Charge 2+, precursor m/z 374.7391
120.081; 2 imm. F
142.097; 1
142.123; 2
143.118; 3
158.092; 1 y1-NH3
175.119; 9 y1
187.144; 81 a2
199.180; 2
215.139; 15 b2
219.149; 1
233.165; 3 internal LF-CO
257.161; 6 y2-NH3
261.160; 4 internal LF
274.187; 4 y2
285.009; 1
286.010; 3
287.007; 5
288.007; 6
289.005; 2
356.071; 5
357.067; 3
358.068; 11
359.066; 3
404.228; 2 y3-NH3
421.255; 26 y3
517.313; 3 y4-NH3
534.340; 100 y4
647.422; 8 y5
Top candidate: TLLFVR
Probability correct: 80%
Other contenders: TILFVR, probability 15%

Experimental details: Source species: Homo sapiens. Digest: trypsin. Fragmentation method: HCD.